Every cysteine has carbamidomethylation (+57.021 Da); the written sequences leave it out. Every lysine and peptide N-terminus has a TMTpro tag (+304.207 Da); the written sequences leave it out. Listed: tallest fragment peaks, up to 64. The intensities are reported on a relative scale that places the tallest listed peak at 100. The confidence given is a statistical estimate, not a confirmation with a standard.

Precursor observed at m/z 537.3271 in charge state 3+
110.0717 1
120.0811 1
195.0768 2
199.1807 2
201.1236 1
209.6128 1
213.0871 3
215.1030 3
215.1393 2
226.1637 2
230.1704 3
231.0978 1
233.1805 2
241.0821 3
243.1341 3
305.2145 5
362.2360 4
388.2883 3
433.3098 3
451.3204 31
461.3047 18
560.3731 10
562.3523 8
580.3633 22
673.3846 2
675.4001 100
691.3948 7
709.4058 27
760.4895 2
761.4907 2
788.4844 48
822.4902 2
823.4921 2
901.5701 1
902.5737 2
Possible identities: {"GVVDLIEEK": "99%"}
PTMs: only the fixed ones; Calculated monoisotopic mass: 1608.9584 Da; Error: +0.7 ppm; Explained intensity: 91%; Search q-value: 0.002; Protein match: Elongation factor G, mitochondrial (GFM1, A0A9F2W9A9); Position in protein: 202-210; Organism: Python bivittatus; Order not shown by the fragments: none
Marked peaks: y1 451.3204, y1 2+ 226.1637, y2 580.3633, y3 709.4058, y4 822.4902, b1 362.2360, b2 461.3047, b3 560.3731, b4 675.4001, b5 788.4844, b6 901.5701, y2-H2O 562.3523, y3-H2O 691.3948, a2 433.3098, a5 760.4895, internal-VD 215.1030, internal-IE-CO 215.1393, internal-IE 243.1341, whole tag 305.2145, y4 13C 823.4921

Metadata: The sample material stems from Python bivittatus. Ventricle lysed in SDS buffer, reduced/alkylated, SP3 digestion with Lys-C/trypsin, TMTpro 16-plex labelling, high-pH reversed-phase fractionation into 12 fractions, nano C18 LC on Q Exactive HF-X, HCD MS2 data-dependent top-15. The proteins had been digested by trypsin. Run on Q Exactive HF-X. Charge deconvolution was applied to those fragments whose charge was readable.